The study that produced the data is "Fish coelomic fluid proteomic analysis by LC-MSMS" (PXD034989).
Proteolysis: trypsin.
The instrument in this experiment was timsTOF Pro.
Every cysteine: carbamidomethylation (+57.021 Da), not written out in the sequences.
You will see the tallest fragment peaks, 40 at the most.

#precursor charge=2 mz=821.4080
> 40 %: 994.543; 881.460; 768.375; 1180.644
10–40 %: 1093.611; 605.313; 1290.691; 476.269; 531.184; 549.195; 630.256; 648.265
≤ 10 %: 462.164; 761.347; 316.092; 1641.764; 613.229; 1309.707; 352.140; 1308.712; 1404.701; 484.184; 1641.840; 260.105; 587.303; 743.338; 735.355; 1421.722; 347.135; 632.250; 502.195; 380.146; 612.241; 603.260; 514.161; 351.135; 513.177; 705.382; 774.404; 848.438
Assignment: DSMQSVILYESLEK - 0.99
Elemental formula: C71H116N16O26S | Calculated monoisotopic mass: 1640.7967 Da | Mass error: +2.9 ppm | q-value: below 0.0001 | Protein: Complement C5 (C5, A0A674CVF2)
Identified fragments:
260.11,int(MQ)
316.09,b3-18
347.14,int(SMQ)
380.15,int(YES)
462.16,b4
476.27,y4
531.18,b5-18
549.20,b5
587.30,y5-18
605.31,y5
630.26,b6-18
648.27,b6
743.34,b7-18
761.35,b7
768.38,y6
881.46,y7
994.54,y8
1093.61,y9
1180.64,y10
1290.69,y11-18
1308.71,y11
1309.71,y11 isotope
1421.72,y12-18